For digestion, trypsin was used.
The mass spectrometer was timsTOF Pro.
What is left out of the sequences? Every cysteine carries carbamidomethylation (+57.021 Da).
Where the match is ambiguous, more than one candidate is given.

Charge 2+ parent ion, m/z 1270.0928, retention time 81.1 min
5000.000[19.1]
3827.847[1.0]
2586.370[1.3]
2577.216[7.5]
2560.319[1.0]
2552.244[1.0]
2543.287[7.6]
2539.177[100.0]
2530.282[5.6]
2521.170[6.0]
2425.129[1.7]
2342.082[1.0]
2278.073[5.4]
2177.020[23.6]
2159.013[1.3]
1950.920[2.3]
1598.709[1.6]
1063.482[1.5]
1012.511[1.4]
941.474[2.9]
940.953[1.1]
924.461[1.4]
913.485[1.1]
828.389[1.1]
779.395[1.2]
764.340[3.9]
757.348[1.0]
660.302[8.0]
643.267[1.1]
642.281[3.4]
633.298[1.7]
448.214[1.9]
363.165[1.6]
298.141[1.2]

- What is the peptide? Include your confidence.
  NFTPEAPAIAEFSTGEIMGQSADR, 0.99

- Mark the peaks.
  298.141 -> internal-PEA; 363.165 -> b3; 448.214 -> y4; 633.298 -> y6; 642.281 -> b6-H2O; 643.267 -> b6-NH3; 660.302 -> b6; 757.348 -> b7; 764.340 -> y7; 828.389 -> b8; 913.485 -> a9; 924.461 -> b9-NH3; 941.474 -> b9; 1012.511 -> b10; 1063.482 -> y10; 1598.709 -> y15; 1950.920 -> y19; 2159.013 -> y21-H2O; 2177.020 -> y21; 2278.073 -> y22; 2425.129 -> y23; 2539.177 -> prec

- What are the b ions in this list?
  b3, b6, b7, b8, b9 and b10.

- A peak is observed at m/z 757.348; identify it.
  Peak at m/z 757.348, assigned b7: the first 7 residues (NFTPEAP), charge 1+.

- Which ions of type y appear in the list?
  y4, y6, y7, y10, y15, y19, y21, y22 and y23.